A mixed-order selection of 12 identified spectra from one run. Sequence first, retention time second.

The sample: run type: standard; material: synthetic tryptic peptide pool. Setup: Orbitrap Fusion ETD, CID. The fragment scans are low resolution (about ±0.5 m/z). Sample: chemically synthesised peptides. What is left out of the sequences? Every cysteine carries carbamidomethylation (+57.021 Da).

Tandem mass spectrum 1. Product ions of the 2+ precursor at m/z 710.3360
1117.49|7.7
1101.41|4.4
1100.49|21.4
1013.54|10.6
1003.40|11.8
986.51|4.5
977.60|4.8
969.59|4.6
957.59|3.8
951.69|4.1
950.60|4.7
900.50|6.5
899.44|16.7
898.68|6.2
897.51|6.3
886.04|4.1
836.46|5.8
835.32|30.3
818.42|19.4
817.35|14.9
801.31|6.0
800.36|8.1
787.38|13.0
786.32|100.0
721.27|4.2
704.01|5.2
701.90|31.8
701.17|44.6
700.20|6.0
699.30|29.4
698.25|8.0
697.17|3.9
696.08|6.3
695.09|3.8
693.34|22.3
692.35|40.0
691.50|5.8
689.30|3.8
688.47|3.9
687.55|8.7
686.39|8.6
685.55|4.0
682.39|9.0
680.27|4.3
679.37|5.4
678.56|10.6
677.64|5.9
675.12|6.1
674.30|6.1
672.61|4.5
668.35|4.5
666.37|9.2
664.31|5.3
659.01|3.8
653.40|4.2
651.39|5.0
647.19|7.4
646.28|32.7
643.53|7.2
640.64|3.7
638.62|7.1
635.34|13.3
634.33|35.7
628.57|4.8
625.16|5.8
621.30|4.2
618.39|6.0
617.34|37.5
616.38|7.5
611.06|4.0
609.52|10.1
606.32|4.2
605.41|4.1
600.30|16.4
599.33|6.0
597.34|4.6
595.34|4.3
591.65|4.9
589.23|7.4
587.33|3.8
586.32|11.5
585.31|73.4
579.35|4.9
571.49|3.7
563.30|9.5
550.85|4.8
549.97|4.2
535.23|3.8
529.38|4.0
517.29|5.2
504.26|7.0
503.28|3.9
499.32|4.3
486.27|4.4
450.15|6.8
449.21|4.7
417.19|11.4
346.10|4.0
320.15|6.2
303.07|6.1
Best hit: GYVSNISNPANFH (0.99)
Annotated peaks:
303.07 → y2
320.15 → b3
417.19 → y3
503.28 → b5-H2O
504.26 → b5-NH3
585.31 → y5
586.32 → y5 isotope
600.30 → y11^2+
616.38 → b6-H2O
634.33 → b6
635.34 → b6 isotope
699.30 → y6
700.20 → y6 isotope
701.17 → prec-H2O^2+
721.27 → b7
786.32 → y7
787.38 → y7 isotope
817.35 → b8-H2O
818.42 → b8-NH3
835.32 → b8
836.46 → b8 isotope
899.44 → y8
900.50 → y8 isotope
986.51 → b10-NH3
1003.40 → b10
1013.54 → y9
1100.49 → y10
1101.41 → y10 isotope
1117.49 → b11
Recorded at 31.9 min

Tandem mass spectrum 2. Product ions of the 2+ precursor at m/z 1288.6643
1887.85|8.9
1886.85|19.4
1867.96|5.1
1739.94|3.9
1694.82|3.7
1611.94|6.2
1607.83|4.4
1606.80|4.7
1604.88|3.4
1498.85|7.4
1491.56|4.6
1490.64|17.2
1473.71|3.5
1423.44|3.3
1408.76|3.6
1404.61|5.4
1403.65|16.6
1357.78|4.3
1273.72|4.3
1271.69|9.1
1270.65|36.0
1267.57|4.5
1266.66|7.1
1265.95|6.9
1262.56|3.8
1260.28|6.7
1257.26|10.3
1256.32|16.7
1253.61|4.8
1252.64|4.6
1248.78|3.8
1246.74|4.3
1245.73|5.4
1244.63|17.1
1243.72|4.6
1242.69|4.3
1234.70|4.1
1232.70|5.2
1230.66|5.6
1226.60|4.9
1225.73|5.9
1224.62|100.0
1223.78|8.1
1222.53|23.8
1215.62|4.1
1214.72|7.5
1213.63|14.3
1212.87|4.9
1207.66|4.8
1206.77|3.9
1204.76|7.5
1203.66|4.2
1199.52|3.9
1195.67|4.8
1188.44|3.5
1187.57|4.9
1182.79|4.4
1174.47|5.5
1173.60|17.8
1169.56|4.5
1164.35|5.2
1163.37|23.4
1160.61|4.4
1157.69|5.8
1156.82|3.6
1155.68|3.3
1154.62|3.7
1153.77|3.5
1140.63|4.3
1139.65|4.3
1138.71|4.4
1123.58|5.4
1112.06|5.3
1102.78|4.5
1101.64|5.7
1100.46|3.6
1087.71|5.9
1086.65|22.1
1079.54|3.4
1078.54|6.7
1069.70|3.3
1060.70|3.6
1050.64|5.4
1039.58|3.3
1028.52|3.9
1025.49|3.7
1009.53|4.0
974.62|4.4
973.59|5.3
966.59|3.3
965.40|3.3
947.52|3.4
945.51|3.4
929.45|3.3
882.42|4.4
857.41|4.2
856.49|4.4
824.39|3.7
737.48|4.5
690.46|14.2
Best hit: YSVKVLPWLSPEVLQQNLQGYD (0.90)
Annotated peaks:
690.46 → b6
945.51 → a8
965.40 → y8
973.59 → b8
1069.70 → b9-NH3
1078.54 → y9
1079.54 → y9 isotope
1086.65 → b9
1087.71 → b9 isotope
1160.61 → y10-NH3
1173.60 → b10
1174.47 → b10 isotope
1242.69 → a11
1252.64 → b11-H2O
1253.61 → b11-NH3
1270.65 → b11
1271.69 → b11 isotope
1403.65 → y12
1404.61 → y12 isotope
1473.71 → y13-NH3
1490.64 → y13
1491.56 → y13 isotope
1498.85 → b13
1611.94 → b14
1739.94 → b15
1867.96 → b16
1886.85 → y16
1887.85 → y16 isotope
Recorded at 56.0 min

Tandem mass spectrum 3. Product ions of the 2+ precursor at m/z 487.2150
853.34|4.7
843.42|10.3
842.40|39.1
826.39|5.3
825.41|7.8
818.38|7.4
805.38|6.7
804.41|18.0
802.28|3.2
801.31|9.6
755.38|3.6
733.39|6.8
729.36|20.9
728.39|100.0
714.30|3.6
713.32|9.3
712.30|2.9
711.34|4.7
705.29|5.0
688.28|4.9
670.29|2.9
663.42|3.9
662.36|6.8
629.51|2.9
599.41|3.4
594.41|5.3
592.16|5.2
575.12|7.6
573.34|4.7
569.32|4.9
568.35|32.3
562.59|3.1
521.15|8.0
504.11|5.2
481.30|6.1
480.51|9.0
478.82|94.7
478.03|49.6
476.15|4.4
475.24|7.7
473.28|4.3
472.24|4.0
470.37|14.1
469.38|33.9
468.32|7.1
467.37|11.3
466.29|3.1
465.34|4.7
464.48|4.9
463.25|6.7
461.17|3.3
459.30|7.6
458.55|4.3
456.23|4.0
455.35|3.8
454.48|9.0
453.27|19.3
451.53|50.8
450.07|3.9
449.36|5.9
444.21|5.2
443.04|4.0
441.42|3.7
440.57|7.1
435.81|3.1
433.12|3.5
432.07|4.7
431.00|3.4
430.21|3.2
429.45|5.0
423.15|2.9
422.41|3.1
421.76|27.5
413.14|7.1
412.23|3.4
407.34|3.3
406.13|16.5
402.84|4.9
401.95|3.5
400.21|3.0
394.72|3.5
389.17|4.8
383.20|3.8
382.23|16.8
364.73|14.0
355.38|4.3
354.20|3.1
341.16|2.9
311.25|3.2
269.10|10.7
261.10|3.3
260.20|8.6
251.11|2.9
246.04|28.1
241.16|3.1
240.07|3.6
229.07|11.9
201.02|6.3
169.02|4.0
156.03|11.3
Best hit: MNCDALLH (0.99)
Annotated peaks:
156.03 → y1
229.07 → b2-NH3
246.04 → b2
251.11 → y2-H2O
269.10 → y2
364.73 → y6^2+
382.23 → y3
383.20 → y3 isotope
389.17 → b3-NH3
406.13 → b3
421.76 → y7^2+
453.27 → y4
478.03 → prec-H2O^2+
504.11 → b4-NH3
521.15 → b4
568.35 → y5
569.32 → y5 isotope
575.12 → b5-NH3
592.16 → b5
688.28 → b6-NH3
705.29 → b6
728.39 → y6
729.36 → y6 isotope
801.31 → b7-NH3
802.28 → b7-NH3 isotope
818.38 → b7
842.40 → y7
843.42 → y7 isotope
Recorded at 27.4 min

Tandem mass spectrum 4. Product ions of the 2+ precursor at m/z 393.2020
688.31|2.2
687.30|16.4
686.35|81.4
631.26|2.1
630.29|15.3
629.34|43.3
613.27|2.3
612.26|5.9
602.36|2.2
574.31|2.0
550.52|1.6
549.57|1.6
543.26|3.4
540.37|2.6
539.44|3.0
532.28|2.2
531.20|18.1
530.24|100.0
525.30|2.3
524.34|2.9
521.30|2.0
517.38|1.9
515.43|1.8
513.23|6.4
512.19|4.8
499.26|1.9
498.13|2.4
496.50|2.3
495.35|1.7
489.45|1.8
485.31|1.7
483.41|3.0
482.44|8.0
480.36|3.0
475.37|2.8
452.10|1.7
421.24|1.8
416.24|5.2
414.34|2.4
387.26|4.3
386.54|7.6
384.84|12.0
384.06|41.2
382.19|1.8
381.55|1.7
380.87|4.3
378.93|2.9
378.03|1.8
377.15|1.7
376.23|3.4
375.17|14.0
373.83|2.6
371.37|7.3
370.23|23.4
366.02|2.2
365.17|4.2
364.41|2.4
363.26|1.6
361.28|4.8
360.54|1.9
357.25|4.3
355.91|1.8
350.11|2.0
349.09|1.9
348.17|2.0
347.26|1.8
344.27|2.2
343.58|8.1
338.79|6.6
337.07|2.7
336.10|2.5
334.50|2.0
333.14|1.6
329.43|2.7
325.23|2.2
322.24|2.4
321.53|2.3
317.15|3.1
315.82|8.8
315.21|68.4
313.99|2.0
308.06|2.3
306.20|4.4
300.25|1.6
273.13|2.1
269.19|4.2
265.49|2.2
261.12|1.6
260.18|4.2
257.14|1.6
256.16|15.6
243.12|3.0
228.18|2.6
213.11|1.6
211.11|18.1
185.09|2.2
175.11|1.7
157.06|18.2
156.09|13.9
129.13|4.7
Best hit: VGVCTLH (0.99)
Annotated peaks:
129.13 → a2
156.09 → y1
157.06 → b2
228.18 → a3
256.16 → b3
269.19 → y2
315.21 → y5^2+
343.58 → y6^2+
370.23 → y3
371.37 → y3 isotope
384.06 → prec-H2O^2+
416.24 → b4
512.19 → y4-H2O
530.24 → y4
531.20 → y4 isotope
629.34 → y5
686.35 → y6
687.30 → y6 isotope
Recorded at 20.5 min

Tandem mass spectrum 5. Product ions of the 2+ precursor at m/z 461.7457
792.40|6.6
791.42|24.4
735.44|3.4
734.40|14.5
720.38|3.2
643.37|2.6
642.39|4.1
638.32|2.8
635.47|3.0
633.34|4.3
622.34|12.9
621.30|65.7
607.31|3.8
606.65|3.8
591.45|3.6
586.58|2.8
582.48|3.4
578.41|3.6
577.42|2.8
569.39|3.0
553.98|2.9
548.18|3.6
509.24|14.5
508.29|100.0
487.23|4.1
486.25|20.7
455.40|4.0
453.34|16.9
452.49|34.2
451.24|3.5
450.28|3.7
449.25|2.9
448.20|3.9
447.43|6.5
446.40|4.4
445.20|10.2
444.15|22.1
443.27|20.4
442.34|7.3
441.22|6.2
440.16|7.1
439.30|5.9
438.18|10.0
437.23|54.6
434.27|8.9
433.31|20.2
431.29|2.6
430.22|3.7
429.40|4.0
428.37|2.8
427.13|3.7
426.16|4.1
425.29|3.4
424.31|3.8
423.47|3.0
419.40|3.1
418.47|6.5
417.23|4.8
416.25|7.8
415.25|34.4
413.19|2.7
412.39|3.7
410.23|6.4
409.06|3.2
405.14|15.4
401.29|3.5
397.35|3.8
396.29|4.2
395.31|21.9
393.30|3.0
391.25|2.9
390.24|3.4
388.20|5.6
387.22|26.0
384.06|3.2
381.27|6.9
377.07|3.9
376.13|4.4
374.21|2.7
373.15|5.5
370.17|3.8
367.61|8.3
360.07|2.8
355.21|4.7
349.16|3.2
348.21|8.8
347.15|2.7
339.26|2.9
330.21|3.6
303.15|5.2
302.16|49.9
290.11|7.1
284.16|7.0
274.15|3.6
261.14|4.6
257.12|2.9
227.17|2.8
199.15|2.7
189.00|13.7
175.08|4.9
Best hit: MGLLAFRD (0.99)
Annotated peaks:
189.00 → b2
274.15 → a3
284.16 → b3-H2O
290.11 → y2
302.16 → b3
367.61 → y6^2+
387.22 → a4 or y7-H2O^2+
395.31 → b7^2+
415.25 → b4
416.25 → b4 isotope
437.23 → y3
438.18 → y3 isotope
452.49 → prec-H2O^2+
486.25 → b5
487.23 → b5 isotope
508.29 → y4
509.24 → y4 isotope
621.30 → y5
622.34 → y5 isotope
633.34 → b6
734.40 → y6
735.44 → y6 isotope
791.42 → y7
792.40 → y7 isotope
Recorded at 41.2 min

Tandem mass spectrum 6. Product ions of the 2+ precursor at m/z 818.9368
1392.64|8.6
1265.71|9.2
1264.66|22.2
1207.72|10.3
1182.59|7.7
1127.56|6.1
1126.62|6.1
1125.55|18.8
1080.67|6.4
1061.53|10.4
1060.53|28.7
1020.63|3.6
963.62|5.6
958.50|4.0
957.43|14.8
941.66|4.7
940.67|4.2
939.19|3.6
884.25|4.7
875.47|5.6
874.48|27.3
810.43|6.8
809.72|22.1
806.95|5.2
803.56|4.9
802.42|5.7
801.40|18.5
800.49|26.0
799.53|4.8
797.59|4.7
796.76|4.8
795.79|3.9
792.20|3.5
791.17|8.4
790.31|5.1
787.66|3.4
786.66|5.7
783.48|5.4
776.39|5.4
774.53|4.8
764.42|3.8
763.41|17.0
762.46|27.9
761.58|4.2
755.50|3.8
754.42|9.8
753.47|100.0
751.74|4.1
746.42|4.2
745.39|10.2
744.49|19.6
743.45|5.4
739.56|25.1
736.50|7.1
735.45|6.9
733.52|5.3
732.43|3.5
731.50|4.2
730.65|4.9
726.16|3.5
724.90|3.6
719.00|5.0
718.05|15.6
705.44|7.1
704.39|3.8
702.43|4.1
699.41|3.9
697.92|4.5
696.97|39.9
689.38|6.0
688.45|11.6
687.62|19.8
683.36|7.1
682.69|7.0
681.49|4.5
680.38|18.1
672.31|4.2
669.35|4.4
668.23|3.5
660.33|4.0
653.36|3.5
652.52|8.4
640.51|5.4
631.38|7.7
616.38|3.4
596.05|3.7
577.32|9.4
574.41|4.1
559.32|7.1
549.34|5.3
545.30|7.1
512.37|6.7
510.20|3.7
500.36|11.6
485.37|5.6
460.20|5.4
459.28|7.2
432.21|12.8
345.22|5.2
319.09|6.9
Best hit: MAGLGFWGHPAGPLLL (0.98)
Annotated peaks:
345.22 → a4
512.37 → y5
549.34 → a6
559.32 → b6-H2O
577.32 → b6
680.38 → y7
681.49 → y7 isotope
696.97 → b14^2+
718.05 → y14^2+
735.45 → a7
753.47 → y15^2+ or b15^2+
874.48 → y9
875.47 → y9 isotope
957.43 → b9
958.50 → b9 isotope
1060.53 → y10
1061.53 → y10 isotope
1125.55 → b11
1126.62 → b11 isotope
1182.59 → b12
1207.72 → y11
1264.66 → y12
1265.71 → y12 isotope
1392.64 → b14
Recorded at 58.2 min

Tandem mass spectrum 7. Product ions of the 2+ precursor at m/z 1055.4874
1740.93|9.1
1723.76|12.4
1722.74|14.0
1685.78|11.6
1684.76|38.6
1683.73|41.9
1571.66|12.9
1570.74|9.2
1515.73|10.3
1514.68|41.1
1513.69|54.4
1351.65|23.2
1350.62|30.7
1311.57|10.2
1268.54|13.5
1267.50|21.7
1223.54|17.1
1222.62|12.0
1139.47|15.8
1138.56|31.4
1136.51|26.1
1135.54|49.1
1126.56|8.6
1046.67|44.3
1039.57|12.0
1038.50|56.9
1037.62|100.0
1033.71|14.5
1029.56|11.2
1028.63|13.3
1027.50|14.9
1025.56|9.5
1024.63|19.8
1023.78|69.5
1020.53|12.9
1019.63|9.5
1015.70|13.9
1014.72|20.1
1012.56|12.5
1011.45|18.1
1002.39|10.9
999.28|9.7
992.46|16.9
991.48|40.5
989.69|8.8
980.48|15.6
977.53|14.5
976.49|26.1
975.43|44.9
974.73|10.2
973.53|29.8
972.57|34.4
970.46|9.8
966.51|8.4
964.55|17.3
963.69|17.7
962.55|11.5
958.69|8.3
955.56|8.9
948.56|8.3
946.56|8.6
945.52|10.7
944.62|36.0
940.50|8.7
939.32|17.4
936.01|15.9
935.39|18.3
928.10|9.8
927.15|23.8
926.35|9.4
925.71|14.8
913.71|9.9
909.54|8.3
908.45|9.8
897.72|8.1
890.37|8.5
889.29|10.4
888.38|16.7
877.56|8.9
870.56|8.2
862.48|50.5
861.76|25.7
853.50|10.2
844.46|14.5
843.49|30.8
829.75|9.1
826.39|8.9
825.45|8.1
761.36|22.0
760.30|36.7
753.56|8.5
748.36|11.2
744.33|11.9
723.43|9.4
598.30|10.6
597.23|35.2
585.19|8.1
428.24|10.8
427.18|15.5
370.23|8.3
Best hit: GTTGAPKMVEYSQYGLGM[Oxidation]GF (0.99)
Annotated peaks:
370.23 → y3 or b5-H2O
427.18 → y4
597.23 → y6
598.30 → y6 isotope
744.33 → b8
760.30 → y7
761.36 → y7 isotope
825.45 → b9-H2O
826.39 → b9-NH3
843.49 → b9
844.46 → b9 isotope
888.38 → y8
889.29 → y8 isotope
944.62 → b18^2+
972.57 → b10
975.43 → y9
1046.67 → prec-H2O^2+
1135.54 → b11
1136.51 → b11 isotope
1138.56 → y10
1139.47 → y10 isotope
1222.62 → b12
1267.50 → y11
1268.54 → y11 isotope
1350.62 → b13
1351.65 → b13 isotope
1513.69 → b14
1514.68 → b14 isotope
1570.74 → b15
1683.73 → b16
1684.76 → b16 isotope
1722.74 → y15
1740.93 → b17
Recorded at 40.6 min

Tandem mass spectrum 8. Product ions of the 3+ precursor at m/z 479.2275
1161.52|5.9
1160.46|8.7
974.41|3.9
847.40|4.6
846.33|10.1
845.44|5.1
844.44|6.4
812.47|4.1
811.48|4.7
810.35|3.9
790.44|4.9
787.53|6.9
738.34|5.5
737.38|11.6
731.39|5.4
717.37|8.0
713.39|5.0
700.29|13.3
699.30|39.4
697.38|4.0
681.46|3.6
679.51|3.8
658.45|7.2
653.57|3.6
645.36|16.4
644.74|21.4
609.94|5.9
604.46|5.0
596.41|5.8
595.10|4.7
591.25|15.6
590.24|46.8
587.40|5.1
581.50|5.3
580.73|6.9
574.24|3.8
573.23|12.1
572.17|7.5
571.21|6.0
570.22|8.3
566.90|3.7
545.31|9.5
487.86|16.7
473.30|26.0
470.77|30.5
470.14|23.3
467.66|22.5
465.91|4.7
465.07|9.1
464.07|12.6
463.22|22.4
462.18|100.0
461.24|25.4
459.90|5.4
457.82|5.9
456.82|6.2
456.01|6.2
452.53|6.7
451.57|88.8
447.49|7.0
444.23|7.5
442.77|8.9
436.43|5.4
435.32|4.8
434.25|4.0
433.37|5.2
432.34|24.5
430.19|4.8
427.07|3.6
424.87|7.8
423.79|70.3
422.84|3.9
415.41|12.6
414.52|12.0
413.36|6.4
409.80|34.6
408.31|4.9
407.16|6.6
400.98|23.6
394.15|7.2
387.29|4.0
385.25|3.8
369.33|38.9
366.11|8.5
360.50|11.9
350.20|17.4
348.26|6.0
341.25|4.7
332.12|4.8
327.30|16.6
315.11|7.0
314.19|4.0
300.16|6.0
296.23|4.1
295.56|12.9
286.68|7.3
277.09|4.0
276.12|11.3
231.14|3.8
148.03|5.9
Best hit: DIHGFEFQWKE (0.99)
Annotated peaks:
148.03 → y1
276.12 → y2
295.56 → y4^2+
350.20 → b6^2+
366.11 → b3
369.33 → y5^2+
423.79 → b7^2+
444.23 → y3-H2O
462.18 → y3
463.22 → y3 isotope
473.30 → prec-H2O^3+
487.86 → b8^2+
570.22 → b5
573.23 → y4-NH3
574.24 → y4-NH3 isotope
580.73 → b9^2+
590.24 → y4
591.25 → y4 isotope
604.46 → y9^2+
644.74 → b10^2+
699.30 → b6
700.29 → b6 isotope
737.38 → y5
738.34 → y5 isotope
846.33 → b7
847.40 → b7 isotope
974.41 → b8
1160.46 → b9
1161.52 → b9 isotope
Recorded at 41.0 min

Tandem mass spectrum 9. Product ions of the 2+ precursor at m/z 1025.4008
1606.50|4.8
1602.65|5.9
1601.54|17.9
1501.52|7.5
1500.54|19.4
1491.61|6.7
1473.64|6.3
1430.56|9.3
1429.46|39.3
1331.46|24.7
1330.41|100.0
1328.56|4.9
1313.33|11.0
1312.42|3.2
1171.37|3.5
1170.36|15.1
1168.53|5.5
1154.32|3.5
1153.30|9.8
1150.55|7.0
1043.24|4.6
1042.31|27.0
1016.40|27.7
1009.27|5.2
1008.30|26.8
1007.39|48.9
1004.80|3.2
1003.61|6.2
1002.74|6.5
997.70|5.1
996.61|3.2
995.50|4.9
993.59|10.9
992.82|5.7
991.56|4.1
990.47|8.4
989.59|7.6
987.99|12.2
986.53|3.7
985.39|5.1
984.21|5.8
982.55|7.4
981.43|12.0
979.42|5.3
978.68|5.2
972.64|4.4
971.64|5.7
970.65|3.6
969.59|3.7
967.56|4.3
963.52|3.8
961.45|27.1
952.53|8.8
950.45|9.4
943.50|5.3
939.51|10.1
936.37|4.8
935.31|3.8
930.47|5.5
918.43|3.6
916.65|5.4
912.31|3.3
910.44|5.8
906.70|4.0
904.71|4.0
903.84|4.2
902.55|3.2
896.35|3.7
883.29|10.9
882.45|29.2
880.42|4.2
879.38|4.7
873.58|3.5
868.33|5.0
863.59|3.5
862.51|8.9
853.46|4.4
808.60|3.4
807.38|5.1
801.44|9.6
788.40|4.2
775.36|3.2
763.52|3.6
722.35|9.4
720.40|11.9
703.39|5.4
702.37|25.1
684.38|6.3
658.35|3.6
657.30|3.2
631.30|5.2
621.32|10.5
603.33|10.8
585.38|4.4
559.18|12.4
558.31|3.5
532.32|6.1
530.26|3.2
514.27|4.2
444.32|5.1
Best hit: ATLYTAVCQCCYDCHAG (0.99)
Annotated peaks:
532.32 → b5-H2O
559.18 → y5
603.33 → b6-H2O
621.32 → b6
702.37 → b7-H2O
720.40 → b7
722.35 → y6
801.44 → y13^2+
880.42 → b8
939.51 → y15^2+
952.53 → b15^2+
987.99 → b16^2+
990.47 → b9-H2O
1016.40 → prec-H2O^2+
1042.31 → y8
1043.24 → y8 isotope
1150.55 → b10-H2O
1153.30 → y9-NH3
1154.32 → y9-NH3 isotope
1168.53 → b10
1170.36 → y9
1171.37 → y9 isotope
1312.42 → y10-H2O
1313.33 → y10-NH3
1328.56 → b11
1330.41 → y10
1331.46 → y10 isotope
1429.46 → y11
1430.56 → y11 isotope
1473.64 → b12-H2O
1491.61 → b12
1500.54 → y12
1501.52 → y12 isotope
1601.54 → y13
1602.65 → y13 isotope
Recorded at 31.2 min

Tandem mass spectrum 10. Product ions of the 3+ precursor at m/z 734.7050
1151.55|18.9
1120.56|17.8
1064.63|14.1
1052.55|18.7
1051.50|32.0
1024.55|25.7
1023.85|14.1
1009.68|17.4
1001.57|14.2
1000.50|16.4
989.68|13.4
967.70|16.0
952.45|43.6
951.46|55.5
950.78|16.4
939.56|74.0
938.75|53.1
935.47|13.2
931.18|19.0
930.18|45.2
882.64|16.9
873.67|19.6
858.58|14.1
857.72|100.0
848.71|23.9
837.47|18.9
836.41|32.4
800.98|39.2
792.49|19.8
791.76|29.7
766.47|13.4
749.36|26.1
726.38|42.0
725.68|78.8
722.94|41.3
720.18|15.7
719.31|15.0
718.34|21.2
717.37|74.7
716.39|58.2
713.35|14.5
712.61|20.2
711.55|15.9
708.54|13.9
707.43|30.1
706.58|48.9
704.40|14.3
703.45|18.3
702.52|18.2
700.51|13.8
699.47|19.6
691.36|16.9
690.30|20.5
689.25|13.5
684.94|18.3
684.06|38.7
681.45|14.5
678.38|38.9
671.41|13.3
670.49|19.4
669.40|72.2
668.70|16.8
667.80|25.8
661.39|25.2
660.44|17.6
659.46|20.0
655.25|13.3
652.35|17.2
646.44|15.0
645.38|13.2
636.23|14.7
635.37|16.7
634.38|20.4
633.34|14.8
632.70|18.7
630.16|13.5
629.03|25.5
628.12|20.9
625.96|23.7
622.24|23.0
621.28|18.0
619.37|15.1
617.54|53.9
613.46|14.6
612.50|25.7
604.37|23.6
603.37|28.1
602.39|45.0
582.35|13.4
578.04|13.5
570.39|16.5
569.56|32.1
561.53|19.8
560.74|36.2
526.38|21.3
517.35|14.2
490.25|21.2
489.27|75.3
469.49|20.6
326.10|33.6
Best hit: ALGTAAHNMAISLDSFLYGLH (0.99)
Annotated peaks:
326.10 → y3
489.27 → y4
490.25 → y4 isotope
526.38 → b11^2+
602.39 → y5
622.24 → b7
684.06 → b14^2+
749.36 → y6
800.98 → b16^2+
836.41 → y7
837.47 → y7 isotope
857.72 → b17^2+
951.46 → y8
967.70 → b19^2+
1009.68 → y19^2+
1051.50 → b11
1052.55 → b11 isotope
1064.63 → y9
1151.55 → y10
Recorded at 55.5 min

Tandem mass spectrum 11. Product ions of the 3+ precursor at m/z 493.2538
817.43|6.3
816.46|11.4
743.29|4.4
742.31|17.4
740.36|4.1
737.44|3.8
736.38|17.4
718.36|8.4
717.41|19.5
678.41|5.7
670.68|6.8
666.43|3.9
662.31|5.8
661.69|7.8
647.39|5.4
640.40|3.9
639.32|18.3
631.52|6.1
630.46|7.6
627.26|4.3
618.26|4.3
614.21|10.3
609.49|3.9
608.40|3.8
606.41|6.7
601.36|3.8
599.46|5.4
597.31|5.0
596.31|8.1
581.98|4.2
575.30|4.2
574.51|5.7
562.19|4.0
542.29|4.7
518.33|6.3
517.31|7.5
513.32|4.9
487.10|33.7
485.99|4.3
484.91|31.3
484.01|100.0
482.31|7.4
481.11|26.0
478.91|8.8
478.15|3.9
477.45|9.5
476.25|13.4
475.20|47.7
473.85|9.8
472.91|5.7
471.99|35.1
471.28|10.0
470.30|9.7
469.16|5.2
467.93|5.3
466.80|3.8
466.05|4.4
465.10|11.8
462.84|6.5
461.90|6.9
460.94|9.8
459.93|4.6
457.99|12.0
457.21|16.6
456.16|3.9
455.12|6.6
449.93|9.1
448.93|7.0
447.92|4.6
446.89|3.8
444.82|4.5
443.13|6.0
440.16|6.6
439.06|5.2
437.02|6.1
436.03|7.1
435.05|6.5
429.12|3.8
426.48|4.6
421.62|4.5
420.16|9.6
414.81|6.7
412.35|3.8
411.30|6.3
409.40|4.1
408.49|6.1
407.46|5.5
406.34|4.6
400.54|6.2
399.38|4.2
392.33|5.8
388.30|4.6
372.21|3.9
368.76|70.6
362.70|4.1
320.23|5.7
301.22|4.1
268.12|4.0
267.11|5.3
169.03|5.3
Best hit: HEM[Oxidation]VTKPPVISSH (0.99)
Annotated peaks:
267.11 → b2
368.76 → y7^2+
420.16 → b7^2+
443.13 → y4
487.10 → prec-H2O^3+
542.29 → y5
596.31 → b5-H2O
614.21 → b5
639.32 → y6
640.40 → y6 isotope
736.38 → y7
737.44 → y7 isotope
742.31 → b6
743.29 → b6 isotope
Recorded at 17.9 min

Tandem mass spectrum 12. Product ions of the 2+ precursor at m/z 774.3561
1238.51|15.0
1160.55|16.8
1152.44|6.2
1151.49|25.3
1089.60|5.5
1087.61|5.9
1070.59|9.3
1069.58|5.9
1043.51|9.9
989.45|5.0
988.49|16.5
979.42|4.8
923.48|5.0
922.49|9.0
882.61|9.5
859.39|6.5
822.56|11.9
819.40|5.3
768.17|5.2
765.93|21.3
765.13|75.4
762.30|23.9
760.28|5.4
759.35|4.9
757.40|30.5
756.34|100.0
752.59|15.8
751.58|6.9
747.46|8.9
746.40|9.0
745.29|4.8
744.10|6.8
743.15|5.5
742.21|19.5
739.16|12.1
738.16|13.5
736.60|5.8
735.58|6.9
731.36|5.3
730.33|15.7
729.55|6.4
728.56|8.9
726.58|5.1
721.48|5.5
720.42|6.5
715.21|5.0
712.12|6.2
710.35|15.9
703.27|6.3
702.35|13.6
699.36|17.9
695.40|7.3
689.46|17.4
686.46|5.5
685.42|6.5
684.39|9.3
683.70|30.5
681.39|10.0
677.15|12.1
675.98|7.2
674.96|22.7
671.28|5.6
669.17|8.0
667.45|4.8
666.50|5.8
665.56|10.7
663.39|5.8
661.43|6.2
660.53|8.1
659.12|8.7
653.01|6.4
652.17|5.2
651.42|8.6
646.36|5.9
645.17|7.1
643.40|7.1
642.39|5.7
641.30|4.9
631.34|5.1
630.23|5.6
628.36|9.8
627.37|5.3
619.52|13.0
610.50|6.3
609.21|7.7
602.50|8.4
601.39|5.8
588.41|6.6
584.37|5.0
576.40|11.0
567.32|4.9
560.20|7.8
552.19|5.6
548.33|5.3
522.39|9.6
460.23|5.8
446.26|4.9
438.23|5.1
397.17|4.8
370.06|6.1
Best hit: GTTGAPKM[Oxidation]VEYSQY (0.99)
Annotated peaks:
397.17 → y3
560.20 → y4
576.40 → b11^2+
671.28 → y5-H2O
683.70 → b13^2+
689.46 → y5
760.28 → b8
765.13 → prec-H2O^2+
859.39 → b9
988.49 → b10
989.45 → b10 isotope
1151.49 → b11
1152.44 → b11 isotope
1160.55 → y9
1238.51 → b12
Recorded at 23.4 min